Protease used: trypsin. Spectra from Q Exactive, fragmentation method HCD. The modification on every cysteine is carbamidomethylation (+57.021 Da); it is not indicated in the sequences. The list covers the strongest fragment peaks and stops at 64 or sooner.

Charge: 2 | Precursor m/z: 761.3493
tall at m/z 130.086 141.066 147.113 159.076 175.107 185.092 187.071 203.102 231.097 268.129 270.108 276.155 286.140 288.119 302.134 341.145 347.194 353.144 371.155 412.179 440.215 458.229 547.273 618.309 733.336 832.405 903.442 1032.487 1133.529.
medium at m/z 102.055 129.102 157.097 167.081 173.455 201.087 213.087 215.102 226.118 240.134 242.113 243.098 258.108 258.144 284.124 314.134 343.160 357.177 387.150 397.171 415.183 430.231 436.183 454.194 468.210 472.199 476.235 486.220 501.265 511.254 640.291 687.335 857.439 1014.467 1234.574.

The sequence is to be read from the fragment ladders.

A neutral mass of 1520.684 Da follows from the precursor at m/z 761.3493 with charge 2+.

Beginning at water plus a proton (19.018), read the y ions from the C-terminus:
y1 147.113: +128.095 = K
y2 276.155: +129.042 = E
y3 347.194: +71.039 = A
y4 476.235: +129.041 = a gap consistent with E
y5 547.273: +71.038 = A
y6 618.309: +71.036 = A
y7 733.336: +115.027 = D
y8 832.405: +99.069 = V
y9 903.442: +71.037 = A
y10 1032.487: +129.045 = E
y11 1133.529: +101.042 = T
y12 1234.574: +101.045 = T
The last y ion falls 287.12 short of MH+, which corresponds to a gap consistent with T + W

b ladder, starting at 1.007 for a proton, read from the N-terminus:
b 187.071: +186.064 = a gap consistent with W, or A + D, or E + G
b 288.119: +101.048 = T

Putting the steps together: (186.064 Da)TTTEAVDAA(129.041 Da)AEK. This is not a full sequence.

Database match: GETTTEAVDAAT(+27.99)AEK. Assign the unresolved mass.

GE accounts for the 186.064 gap (calc. 186.064).
T(+27.99) accounts for the 129.041 gap (calc. 129.043).
Peptide mass: 1520.684 Da (calculated).

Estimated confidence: very likely, 90%
Identified fragments: 187.071 -> b2, 185.092 -> int(TT-H2O), 903.442 -> y9, 733.336 -> y7, 159.076 -> a2, 618.309 -> y6, 832.405 -> y8, 458.229 -> y4-H2O, 270.108 -> b3-H2O, 1133.529 -> y11, 547.273 -> y5, 1032.487 -> y10, 286.140 -> int(AVD), 371.155 -> b4-H2O, 203.102 -> int(TT), 288.119 -> b3, 231.097 -> int(ET), 175.107 -> int(TT-CO), 130.086 -> y1-NH3, 147.113 -> y1, 347.194 -> y3, 302.134 -> int(TEA), 276.155 -> y2, 213.087 -> int(ET-H2O), 129.102 -> y1-H2O, 258.144 -> y2-H2O, 102.055 -> immonium E, 472.199 -> b5-H2O, 476.235 -> y4, 201.087 -> int(EA), 1014.467 -> y10-H2O, 415.183 -> int(EAVD), 1234.574 -> y12, 343.160 -> int(AAT(+27.99)A), 387.150 -> int(DAAT(+27.99)), 357.177 -> int(AVDA), 258.108 -> int(DAA), 215.102 -> int(VD), 284.124 -> int(TEA-H2O)